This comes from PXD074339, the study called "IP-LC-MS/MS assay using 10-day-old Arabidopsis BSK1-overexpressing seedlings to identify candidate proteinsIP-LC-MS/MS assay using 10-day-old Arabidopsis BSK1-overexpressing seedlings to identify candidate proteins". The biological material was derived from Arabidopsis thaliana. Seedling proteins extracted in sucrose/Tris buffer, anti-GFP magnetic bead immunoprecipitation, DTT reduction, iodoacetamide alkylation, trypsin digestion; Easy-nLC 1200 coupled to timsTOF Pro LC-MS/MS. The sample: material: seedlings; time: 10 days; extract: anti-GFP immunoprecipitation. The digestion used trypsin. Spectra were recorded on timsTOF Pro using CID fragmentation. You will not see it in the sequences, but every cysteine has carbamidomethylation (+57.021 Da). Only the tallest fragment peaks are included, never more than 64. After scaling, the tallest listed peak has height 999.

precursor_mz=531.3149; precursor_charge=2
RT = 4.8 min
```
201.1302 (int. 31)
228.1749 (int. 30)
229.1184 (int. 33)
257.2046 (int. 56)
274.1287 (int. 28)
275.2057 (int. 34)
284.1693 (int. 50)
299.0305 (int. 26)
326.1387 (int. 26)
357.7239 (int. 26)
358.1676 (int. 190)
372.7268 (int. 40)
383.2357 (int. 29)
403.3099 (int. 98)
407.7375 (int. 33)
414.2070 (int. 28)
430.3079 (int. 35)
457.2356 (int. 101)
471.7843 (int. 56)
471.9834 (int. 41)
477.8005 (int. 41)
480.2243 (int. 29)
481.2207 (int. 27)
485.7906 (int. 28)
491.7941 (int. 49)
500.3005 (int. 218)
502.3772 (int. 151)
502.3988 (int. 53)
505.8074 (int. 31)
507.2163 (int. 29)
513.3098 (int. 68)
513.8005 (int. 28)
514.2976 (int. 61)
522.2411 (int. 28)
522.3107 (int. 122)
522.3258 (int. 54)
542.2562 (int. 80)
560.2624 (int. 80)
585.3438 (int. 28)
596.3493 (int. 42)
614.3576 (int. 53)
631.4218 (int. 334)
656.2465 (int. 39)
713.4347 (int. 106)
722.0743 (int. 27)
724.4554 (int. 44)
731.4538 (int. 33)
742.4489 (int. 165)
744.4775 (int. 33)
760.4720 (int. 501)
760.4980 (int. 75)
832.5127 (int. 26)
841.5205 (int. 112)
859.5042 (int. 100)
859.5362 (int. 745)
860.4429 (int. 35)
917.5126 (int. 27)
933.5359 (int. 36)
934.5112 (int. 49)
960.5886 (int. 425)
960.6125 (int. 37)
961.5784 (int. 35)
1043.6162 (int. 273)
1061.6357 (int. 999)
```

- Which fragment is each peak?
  {"403.31": "y3 +KKK", "502.38": "y4 +V", "631.42": "y5 +E", "760.47": "y6 +E", "859.54": "y7 +V", "960.59": "y8 +T", "560.26": "b5", "742.45": "y6-H2O", "841.52": "y7-H2O", "471.78": "y8-H2O^2", "542.26": "b5-H2O", "522.31": "prec-H2O^2", "1061.64": "prec", "358.17": "int. VEE", "457.24": "int. VEEV"}

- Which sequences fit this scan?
  TTVEEVKKK
Reliability: 0.99

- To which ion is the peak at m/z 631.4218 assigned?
  m/z 631.4218 represents y5, namely the last 5 residues (EVKKK), charge 1+.

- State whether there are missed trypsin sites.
  Number missed: 2, directly after K7 and K8.